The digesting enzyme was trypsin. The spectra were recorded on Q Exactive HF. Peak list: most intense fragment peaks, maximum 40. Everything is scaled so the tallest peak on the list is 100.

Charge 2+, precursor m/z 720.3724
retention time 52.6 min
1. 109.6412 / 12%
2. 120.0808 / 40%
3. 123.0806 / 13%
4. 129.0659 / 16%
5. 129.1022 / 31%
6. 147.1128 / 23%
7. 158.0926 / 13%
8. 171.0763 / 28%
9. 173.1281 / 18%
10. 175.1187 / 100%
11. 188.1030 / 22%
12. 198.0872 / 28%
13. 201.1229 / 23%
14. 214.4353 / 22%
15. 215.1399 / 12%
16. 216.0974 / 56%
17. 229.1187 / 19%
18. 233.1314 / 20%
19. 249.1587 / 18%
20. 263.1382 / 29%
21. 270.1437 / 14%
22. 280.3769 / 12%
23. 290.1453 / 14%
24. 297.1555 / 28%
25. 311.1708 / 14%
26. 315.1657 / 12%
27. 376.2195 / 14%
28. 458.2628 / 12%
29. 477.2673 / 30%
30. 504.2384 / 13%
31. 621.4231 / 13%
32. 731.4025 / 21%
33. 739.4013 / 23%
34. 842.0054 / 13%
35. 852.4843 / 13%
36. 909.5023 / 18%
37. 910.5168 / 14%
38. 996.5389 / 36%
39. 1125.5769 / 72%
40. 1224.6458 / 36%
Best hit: NTVESGLYVTAGTK
Match confidence: 0.99
Mods: none
Bonds covered: 9 of 13
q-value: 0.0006
Stretches of unproven order: N1-T2, Y8-V9, A11-T13
Fragment matches:
AG internal: 129.07
y1-H2O: 129.10
y1: 147.11
TV-CO internal: 173.13
a2: 188.10
b2-H2O: 198.09
TV internal: 201.12
b2: 216.10
VE internal: 229.12
YV internal: 263.14
b3-H2O: 297.16
b3: 315.17
y4: 376.22
y5: 477.27
y7: 739.40
y8: 852.48
y9: 909.50
y10: 996.54
y11: 1125.58
y12: 1224.65